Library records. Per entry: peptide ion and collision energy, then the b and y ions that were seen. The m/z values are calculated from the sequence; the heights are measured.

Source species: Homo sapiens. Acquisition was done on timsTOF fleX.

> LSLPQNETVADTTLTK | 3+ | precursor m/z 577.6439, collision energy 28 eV
462.292 69 y4
539.319 32 b5
563.340 74 y5
653.362 7 b6
678.367 43 y6
709.362 48 y13 2+
749.404 100 y7
782.404 57 b7
848.472 30 y8
883.452 38 b8
949.520 42 y9
1269.632 33 b12

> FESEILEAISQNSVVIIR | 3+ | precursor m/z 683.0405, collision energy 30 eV
277.118 81 b2
288.203 63 y2
401.287 89 y3
464.782 100 y8 2+
493.193 48 b4
500.355 62 y4
508.298 64 y9 2+
564.840 43 y10 2+
599.424 85 y5
606.277 31 b5
664.880 88 y12 2+
686.456 55 y6
719.361 56 b6
721.422 67 y13 2+
800.499 84 y7
848.404 32 b7
919.441 61 b8
928.557 80 y8
1015.589 96 y9
1032.525 47 b9
1128.674 10 y10
1199.711 38 y11

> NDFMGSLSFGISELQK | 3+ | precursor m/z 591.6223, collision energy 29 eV
377.146 44 b3
508.186 62 b4
517.298 41 y4
565.208 37 b5
604.330 55 y5
652.240 100 b6
717.414 81 y6
772.395 78 y14 2+
774.436 62 y7
852.356 10 b8
921.504 74 y8
1008.536 33 y9
1121.620 48 y10

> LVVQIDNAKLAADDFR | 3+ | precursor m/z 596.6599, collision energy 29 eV
213.160 10 b2
312.228 11 b3
322.187 17 y2
404.203 4 y7 2+
437.214 9 y3
440.287 11 b4
468.251 8 y8 2+
491.290 7 b9 2+
503.769 8 y9 2+
547.832 7 b10 2+
552.241 8 y4
553.371 4 b5
560.791 4 y10 2+
583.351 4 b11 2+
618.304 19 y11 2+
623.278 16 y5
668.398 7 b6
674.846 46 y12 2+
676.383 2 b13 2+
694.315 24 y6
733.896 6 b14 2+
738.876 40 y13 2+
782.441 6 b7
788.410 100 y14 2+
807.400 20 y7
807.430 2 b15 2+
837.944 21 y15 2+
853.478 5 b8
935.495 9 y8
981.573 3 b9
1006.532 10 y9
1094.657 3 b10
1120.575 5 y10
1235.601 13 y11
1348.686 3 y12

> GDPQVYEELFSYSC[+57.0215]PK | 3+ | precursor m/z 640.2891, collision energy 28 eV
398.167 5 b4
404.196 20 y3
444.700 35 y7 2+
491.228 33 y4
497.235 17 b5
501.242 22 y8 2+
654.292 17 y5
660.299 9 b6
711.816 26 y11 2+
741.324 100 y6
761.350 20 y12 2+
789.341 16 b7
873.906 22 y14 2+
888.392 14 y7
918.384 24 b8
1001.476 10 y8
1031.468 30 b9
1178.536 16 b10

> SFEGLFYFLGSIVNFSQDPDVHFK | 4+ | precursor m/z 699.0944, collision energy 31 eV
716.846 50 y12 2+
742.388 43 y6
844.388 52 b7
845.415 66 y15 2+
857.415 53 y7
901.957 100 y16 2+
975.491 20 y17 2+
1072.506 33 y9
1130.557 37 y19 2+
1161.562 8 b10

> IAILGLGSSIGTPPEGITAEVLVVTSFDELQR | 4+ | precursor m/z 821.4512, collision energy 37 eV
411.297 58 b4
468.318 48 b5
581.402 23 b6
660.331 22 y5
725.456 26 b8
803.428 28 y14 2+
807.400 100 y6
812.488 63 b9
894.432 46 y7
925.572 42 b10
982.593 64 b11
995.479 80 y8
1083.641 68 b12
1094.548 38 y9
1100.578 52 y20 2+
1193.616 65 y10

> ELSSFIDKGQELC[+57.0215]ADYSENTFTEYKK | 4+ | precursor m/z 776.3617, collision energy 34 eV
417.198 80 b4
515.764 61 y8 2+
564.266 93 b5
567.314 10 y4
668.361 50 y5
674.343 79 b12 2+
677.350 52 b6
705.333 71 y11 2+
762.846 56 y12 2+
798.365 80 y13 2+
815.430 45 y6
847.391 93 b15 2+
878.380 57 y14 2+
916.477 9 y7
928.922 61 b16 2+
934.922 47 y15 2+
977.494 61 b9
999.443 9 y16 2+
1036.959 55 b18 2+
1063.473 34 y17 2+
1091.984 100 y18 2+
1105.552 9 b10
1159.563 9 y9
1234.595 26 b11
1246.595 44 y10
1409.658 44 y11
1524.685 19 y12

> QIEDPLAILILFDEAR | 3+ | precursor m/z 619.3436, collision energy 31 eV
375.199 55 y3
490.226 48 y4
545.319 89 y9 2+
637.294 73 y5
743.419 100 y13 2+
750.378 52 y6
767.393 76 b7
863.462 57 y7
864.483 58 y15 2+
880.477 33 b8
976.546 8 y8
993.562 38 b9

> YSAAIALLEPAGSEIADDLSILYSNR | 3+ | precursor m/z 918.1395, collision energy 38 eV
376.194 46 y3
483.274 100 y8 2+
506.261 38 b5
539.257 65 y4
577.298 89 b6
652.341 69 y5
690.382 66 b7
765.425 74 y6
803.466 59 b8
826.910 60 y15 2+
852.457 25 y7
910.955 29 y17 2+
932.509 38 b9
1180.621 83 y22 2+
1195.595 10 y10

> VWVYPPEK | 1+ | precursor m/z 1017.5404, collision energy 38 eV
373.208 96 y3
470.261 60 y4
645.340 100 b5
732.393 67 y6
871.435 41 b7